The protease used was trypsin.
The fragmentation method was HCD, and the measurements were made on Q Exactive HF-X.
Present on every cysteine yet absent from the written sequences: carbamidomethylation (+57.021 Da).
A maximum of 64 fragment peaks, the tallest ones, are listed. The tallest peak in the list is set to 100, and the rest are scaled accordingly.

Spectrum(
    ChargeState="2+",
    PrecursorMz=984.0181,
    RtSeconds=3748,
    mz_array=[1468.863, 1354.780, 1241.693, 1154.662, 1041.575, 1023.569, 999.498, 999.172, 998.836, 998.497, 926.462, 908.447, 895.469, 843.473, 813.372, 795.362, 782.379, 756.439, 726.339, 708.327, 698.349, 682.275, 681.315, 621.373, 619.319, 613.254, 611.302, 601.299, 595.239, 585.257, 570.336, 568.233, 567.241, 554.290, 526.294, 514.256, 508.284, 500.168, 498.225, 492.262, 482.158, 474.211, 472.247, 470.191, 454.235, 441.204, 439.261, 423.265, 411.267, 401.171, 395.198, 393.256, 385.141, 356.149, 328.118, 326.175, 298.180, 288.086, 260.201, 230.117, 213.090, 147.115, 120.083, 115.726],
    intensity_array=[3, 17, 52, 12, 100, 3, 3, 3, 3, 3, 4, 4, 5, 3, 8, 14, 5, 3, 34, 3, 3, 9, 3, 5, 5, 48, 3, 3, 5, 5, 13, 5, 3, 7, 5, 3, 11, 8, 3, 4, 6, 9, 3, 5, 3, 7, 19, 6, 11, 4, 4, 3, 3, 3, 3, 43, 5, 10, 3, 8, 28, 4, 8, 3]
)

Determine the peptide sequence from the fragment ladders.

From precursor m/z 984.0181 and charge 2+, the neutral mass comes to 1966.022 Da.

y series, read from the C-terminus, beginning at water plus a proton (19.018):
y1 147.115: +128.097 = K
y2 260.201: +113.086 = L/I
y3 423.265: +163.064 = Y
y4 570.336: +147.071 = F
y6 756.439: +186.103 = perhaps S + V (order unknown)
y7 843.473: +87.034 = S
y9 1041.575: +198.102 = perhaps P + T (order unknown)
y10 1154.662: +113.087 = L/I
y11 1241.693: +87.031 = S
y12 1354.780: +113.087 = L/I
Between the last y ion and the whole peptide (MH+): 612.25 = a gap that this step does not resolve

The b series is read from the N-terminus and starts from a proton (1.007):
b? 288.086: +287.079 = a gap that this step does not resolve
b? 385.141: +97.055 = P
b? 500.168: +115.027 = D
b? 613.254: +113.086 = L/I
b? 726.339: +113.085 = L/I
b? 813.372: +87.033 = S
b? 926.462: +113.090 = L/I

That gives [287.079]PDLLSL[198.102]S[186.103]FYLK; these steps do not settle the rest. Read L as L or I.

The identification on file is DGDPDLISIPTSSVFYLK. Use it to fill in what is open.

287.079: DGD, 287.075 by calculation
198.102: PT, 198.100 by calculation
186.103: SV, 186.100 by calculation
Peptide mass: 1965.994 Da (calculated).

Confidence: 99%
Ion assignments:
| m/z | ion |
|---|---|
| 147.115 | y1 |
| 260.201 | y2 |
| 423.265 | y3 |
| 570.336 | y4 |
| 756.439 | y6 |
| 843.473 | y7 |
| 1041.575 | y9 |
| 1154.662 | y10 |
| 1241.693 | y11 |
| 1354.780 | y12 |
| 288.086 | b3 |
| 385.141 | b4 |
| 500.168 | b5 |
| 613.254 | b6 |
| 726.339 | b7 |
| 813.372 | b8 |
| 926.462 | b9 |
| 1023.569 | y9-H2O |
| 482.158 | b5-H2O |
| 595.239 | b6-H2O |
| 708.327 | b7-H2O |
| 795.362 | b8-H2O |
| 908.447 | b9-H2O |
| 585.257 | a6 |
| 698.349 | a7 |
| 213.090 | internal-DP |
| 298.180 | internal-SIP |
| 326.175 | internal-PDL |
| 328.118 | internal-DPD |
| 411.267 | internal-ISIP |
| 439.261 | internal-PDLI |
| 441.204 | internal-DPDL |
| 472.247 | internal-PTSSV |
| 526.294 | internal-PDLIS |
| 619.319 | internal-PTSSVF |
| 120.083 | Imm-F |